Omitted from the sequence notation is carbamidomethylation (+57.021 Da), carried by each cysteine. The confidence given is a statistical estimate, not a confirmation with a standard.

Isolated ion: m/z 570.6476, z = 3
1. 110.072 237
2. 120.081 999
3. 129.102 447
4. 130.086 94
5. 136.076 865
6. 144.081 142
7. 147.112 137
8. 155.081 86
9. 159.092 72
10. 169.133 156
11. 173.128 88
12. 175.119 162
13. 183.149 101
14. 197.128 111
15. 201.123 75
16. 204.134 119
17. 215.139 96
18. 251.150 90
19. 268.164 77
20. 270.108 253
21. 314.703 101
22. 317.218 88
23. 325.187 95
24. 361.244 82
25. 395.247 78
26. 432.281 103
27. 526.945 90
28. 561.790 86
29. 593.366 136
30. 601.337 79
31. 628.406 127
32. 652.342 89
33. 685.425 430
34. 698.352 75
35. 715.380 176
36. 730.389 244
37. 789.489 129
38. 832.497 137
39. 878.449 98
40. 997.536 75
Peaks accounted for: y1 +K 147.112 | y2 +G 204.134 | y3 +L 317.218 | y5 +YL 593.366 | y7 +PV 789.489 | y7(2+) 395.247 | b6 652.342 | y1-H2O 129.102 | y1-NH3 130.086 | int PGD 270.108 | imm F 120.081 | imm Y 136.076
Proposed sequence: GKFVGYPGDPVYLLGK
Probability correct: 0.90
Runners-up: none
PTMs: none
Chemical formula: C83H124N18O21
Theoretical neutral mass: 1708.9188 Da
Intensity explained: 50%
Bonds covered: 6 of 15
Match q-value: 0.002
Protein match: Anoctamin-6 (Ano6, Q6P9J9)
Protein's organism: Mus musculus
Neutral mass: 1708.921 Da
Further peaks fit a co-eluting peptide: KVMEINYFGPVALTK (3+), giving y3 361.244 | y4 432.281 | b5 601.337 | y6 628.406 | y7 685.425 | b6 715.380 | y8 832.497 | b7 878.449

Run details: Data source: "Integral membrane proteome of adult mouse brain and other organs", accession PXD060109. Organism(s): Mus musculus. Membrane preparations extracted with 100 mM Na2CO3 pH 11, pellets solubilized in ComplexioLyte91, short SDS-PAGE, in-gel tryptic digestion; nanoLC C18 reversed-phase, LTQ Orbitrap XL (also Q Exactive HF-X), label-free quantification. Sample conditions: genotype: wild type; material: spleen; extract: integral membrane fraction (carbonate-extracted); time: adult. The peptides result from digestion with trypsin.